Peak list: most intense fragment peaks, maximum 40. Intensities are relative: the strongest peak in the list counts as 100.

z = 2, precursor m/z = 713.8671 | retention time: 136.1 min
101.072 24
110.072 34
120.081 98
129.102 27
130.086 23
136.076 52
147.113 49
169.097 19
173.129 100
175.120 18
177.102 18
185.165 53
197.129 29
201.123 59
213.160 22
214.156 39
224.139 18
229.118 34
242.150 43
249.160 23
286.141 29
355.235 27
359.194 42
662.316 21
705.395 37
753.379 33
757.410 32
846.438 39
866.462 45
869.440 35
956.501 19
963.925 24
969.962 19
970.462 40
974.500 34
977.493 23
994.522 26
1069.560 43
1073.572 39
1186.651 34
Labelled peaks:
y1+ +K	147.113
y6+	753.379
y7+ +L	866.462
y8+ +Q	994.522
b2+ +LN(deam)	229.118
b3+ +G	286.141
y1-H2O+	129.102
y1-NH3+	130.086
y8-NH3+	977.493
a2+	201.123
Q immonium	101.072
F immonium	120.081
Y immonium	136.076
Proposed peptide: LN(deam)GFQLENYSLK
Certainty: confident
Modified residues: deamidation on N2
Chemical formula: C65H99N15O21
Mass error: +4.0 ppm
Intensity explained: 37%
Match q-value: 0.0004
Protein: Insulin-like growth factor 2 mRNA-binding protein 3 (IGF2BP3, Q5ZLP8)
Position in protein: 139-150
Precursor neutral mass: 1425.720 Da

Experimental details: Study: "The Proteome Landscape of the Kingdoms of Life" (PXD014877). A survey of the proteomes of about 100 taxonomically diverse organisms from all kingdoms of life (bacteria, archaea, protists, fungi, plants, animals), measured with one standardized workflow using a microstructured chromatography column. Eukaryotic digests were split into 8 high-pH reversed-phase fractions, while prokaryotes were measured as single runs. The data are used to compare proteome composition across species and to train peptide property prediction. Conditions of this sample: organism: Gallus gallus; fraction: high-pH fraction 7. Proteins were proteolysed with trypsin. Recorded with HCD fragmentation (instrument: Q Exactive).